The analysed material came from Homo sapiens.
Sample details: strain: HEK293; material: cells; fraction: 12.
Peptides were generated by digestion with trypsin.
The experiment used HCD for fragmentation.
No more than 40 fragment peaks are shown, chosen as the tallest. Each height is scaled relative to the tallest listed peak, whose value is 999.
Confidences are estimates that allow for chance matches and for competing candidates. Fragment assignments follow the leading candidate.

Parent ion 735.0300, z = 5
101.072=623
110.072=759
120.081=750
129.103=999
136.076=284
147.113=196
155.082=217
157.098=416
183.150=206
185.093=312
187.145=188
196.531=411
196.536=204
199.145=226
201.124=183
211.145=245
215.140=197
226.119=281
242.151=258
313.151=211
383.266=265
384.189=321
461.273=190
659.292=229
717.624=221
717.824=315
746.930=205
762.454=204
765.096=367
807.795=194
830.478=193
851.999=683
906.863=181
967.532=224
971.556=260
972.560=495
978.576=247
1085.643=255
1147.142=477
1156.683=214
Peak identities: 101.072 -> imm. Q, 110.072 -> imm. H, 129.103 -> y1-18, 147.113 -> y1, 157.098 -> a2, 185.093 -> b2, 242.151 -> int(AVA), 313.151 -> b3, 384.189 -> b4, 461.273 -> y4, 746.930 -> y13(2+), 765.096 -> y21(3+), 807.795 -> y22(3+), 830.478 -> y7, 851.999 -> y15(2+), 906.863 -> y25(3+), 967.532 -> y8, 1147.142 -> y21(2+)
First choice: SPQALQLTLALIKPDAVAHPLILEAVHQQILSNK isolated at M+1 (confidence 80%) / SPQALQ(+0.98)LTLALIKPDAVAHPLILEAVHQQILSNK (confidence 10%)
A deamidated peptide is hard to tell from a heavier isotope of the unmodified one.
Protein: Nucleoside diphosphate kinase 6 (NME6, O75414)
Measured neutral mass: 3670.114 Da (M+1 peak)